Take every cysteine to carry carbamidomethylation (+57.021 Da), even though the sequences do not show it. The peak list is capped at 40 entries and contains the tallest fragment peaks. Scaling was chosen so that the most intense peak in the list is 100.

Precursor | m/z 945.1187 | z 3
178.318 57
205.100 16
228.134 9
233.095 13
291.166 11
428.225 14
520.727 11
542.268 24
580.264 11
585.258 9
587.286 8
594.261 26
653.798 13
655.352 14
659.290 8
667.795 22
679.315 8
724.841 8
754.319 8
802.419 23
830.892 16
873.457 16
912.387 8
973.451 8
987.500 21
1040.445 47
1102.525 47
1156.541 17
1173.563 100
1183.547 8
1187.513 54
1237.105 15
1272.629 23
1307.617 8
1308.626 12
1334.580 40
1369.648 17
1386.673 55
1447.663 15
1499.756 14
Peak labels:
205.10  a2
228.13  internal IN
233.10  b2
291.17  y3
428.23  y4
520.73  b10++
542.27  y5
585.26  b11-H2O++
587.29  y11++
594.26  b11++
655.35  y6
667.80  b12++
754.32  b7
802.42  y7
830.89  b15++
873.46  y8
912.39  b9
987.50  y9
1040.45  b10
1102.53  y10
1156.54  y11-NH3
1173.56  y11
1187.51  b11
1272.63  y12
1334.58  b12
1369.65  y13-NH3
1386.67  y13
1447.66  b13
1499.76  y14
Suggested sequence: TMEPHSASAQFFINVADNAFLNHSGK, 99%
Modifications: none; Molecular formula: C125H185N35O39S; Calculated mass: 2832.3290 Da; Explained intensity: 82%; Backbone bonds with an ion: 17 of 25; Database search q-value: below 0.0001; Order not shown by the fragments: T1-M2, E3-A7, S8-A9, S24-K26

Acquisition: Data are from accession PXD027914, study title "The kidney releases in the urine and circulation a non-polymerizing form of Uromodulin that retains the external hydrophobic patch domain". Recorded for this sample: organism: Homo sapiens; method: Orbitrap Fusion Lumos, trypsin digest, EThcD. Protease for the digest: trypsin. These are HCD spectra.